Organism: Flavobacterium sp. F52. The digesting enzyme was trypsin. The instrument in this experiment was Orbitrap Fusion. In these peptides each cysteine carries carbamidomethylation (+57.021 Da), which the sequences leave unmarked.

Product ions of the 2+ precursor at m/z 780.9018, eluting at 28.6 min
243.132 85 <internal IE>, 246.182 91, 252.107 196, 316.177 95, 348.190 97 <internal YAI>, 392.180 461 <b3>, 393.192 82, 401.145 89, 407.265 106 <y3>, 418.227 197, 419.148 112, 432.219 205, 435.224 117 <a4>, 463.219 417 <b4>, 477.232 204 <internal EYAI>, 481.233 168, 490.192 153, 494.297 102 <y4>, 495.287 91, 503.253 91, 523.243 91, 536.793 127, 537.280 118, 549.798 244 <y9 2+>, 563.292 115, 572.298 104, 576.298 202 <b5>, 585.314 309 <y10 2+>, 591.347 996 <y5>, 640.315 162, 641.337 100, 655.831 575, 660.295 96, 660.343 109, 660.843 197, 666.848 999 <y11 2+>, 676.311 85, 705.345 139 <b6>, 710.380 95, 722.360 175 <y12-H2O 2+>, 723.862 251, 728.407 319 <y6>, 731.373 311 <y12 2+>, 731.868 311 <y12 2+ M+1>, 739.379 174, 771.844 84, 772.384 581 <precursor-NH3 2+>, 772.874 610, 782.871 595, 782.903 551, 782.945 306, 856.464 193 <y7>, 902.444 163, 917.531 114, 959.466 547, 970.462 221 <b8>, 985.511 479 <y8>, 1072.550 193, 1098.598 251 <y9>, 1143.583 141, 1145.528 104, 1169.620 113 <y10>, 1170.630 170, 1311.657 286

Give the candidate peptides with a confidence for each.
VEYAIEQHPSFLK 0.99

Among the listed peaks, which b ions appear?
b3, b4, b5, b6 and b8.

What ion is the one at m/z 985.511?
m/z: 985.511 | Ion: y8 | Description: the last 8 residues (EQHPSFLK), charge 1+

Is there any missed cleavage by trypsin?
None present.

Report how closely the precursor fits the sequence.
That is an error of -6.0 ppm, since the calculated m/z is 780.9065.